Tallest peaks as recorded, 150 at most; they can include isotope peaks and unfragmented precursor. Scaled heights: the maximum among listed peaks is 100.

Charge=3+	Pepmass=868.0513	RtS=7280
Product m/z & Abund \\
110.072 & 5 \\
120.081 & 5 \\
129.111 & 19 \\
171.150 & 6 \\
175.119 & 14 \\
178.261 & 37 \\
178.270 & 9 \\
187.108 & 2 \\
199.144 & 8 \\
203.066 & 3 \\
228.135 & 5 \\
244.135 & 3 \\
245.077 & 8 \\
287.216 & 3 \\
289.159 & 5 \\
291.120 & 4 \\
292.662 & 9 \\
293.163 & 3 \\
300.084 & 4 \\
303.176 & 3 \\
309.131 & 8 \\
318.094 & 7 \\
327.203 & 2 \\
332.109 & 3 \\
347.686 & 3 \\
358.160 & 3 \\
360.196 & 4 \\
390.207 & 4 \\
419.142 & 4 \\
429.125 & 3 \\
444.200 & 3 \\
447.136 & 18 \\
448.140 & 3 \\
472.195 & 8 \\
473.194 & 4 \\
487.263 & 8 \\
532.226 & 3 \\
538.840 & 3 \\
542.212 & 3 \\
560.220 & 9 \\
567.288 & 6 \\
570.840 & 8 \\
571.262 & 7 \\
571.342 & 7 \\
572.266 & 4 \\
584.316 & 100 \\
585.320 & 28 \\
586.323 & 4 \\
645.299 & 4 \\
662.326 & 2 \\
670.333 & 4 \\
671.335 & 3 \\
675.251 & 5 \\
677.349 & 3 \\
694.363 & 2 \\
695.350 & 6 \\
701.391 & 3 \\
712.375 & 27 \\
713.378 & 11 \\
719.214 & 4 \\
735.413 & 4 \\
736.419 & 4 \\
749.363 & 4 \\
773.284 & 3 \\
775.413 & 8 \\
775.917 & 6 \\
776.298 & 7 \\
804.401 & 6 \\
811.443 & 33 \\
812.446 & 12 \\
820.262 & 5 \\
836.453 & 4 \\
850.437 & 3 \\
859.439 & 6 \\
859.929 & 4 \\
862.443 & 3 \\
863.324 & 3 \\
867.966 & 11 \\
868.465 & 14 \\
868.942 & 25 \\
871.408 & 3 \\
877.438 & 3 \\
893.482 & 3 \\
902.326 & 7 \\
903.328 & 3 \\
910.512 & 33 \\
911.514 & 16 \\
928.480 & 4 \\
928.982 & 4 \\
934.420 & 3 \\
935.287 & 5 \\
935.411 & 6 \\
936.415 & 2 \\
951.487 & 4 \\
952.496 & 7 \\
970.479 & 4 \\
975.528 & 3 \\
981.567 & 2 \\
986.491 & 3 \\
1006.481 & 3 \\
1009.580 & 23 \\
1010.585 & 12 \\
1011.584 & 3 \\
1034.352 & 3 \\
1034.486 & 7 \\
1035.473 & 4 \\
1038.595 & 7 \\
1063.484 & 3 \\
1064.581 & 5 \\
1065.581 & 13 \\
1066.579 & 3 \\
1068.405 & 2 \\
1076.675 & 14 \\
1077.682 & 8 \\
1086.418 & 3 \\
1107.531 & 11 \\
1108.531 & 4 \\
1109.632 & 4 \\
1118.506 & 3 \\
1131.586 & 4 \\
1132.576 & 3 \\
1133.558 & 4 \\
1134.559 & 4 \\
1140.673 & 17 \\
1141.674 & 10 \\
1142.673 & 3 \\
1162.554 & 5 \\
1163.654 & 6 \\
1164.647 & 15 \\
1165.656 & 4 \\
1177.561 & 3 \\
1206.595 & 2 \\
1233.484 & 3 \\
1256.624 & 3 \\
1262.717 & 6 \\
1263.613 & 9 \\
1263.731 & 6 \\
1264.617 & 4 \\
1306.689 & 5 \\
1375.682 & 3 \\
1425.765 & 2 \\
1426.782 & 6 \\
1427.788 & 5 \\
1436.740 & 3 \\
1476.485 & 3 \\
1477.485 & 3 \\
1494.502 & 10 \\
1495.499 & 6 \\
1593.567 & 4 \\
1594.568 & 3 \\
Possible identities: {"DSDEIDTSDNDGDDVVVVQPPQSR": "firm, 99%"}
Calculated monoisotopic mass: 2601.1314 Da | Precursor mass error: +0.2 ppm | Explained intensity: 47% | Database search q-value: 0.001
Explained peaks: 175.119: y1, 390.207: y3, 487.263: y4, 244.135: y4 2+, 584.316: y5, 292.662: y5 2+, 712.375: y6, 811.443: y7, 910.512: y8, 1009.580: y9, 203.066: b2, 318.094: b3, 447.136: b4, 560.220: b5, 675.251: b6, 776.298: b7, 863.324: b8, 1494.502: b14, 1593.567: b15, 567.288: y5-NH3, 694.363: y6-H2O, 695.350: y6-NH3, 347.686: y6-H2O 2+, 893.482: y8-NH3, 300.084: b3-H2O, 429.125: b4-H2O, 542.212: b5-H2O, 1476.485: b14-H2O, 419.142: a4, 532.226: a5, 171.150: VV-CO internal, 199.144: VV internal, 228.135: VQ internal, 245.077: DE internal, 327.203: VVQ internal, 332.109: SDE internal, 358.160: DEI internal, 293.163: y5 2+ isotope, 448.140: b4 isotope, 585.320: y5 isotope, 586.323: y5 2nd isotope, 713.378: y6 isotope, 812.446: y7 isotope, 911.514: y8 isotope, 1010.585: y9 isotope, 1011.584: y9 2nd isotope, 1477.485: b14-H2O isotope, 1495.499: b14 isotope, 1594.568: b15 isotope
Probably co-isolated: GNHYVVLTDGTAIFAR, 2+, precursor 867.45. Ions: 309.131: b3, 472.195: b4, 571.262: b5, 670.333: b6, 735.413: y7, 951.487: y9, 1064.581: y10, 1262.717: y12

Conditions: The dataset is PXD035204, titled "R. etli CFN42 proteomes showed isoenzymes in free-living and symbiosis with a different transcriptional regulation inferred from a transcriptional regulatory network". Sample organism: Rhizobium etli CFN 42. Sample conditions: strain: CFN42; material: free-living cells; setting: free-living culture; time: 6 h growth; medium: minimal medium with ammonium chloride and succinate. The protease here was trypsin. MS/MS on LTQ, fragmentation by HCD.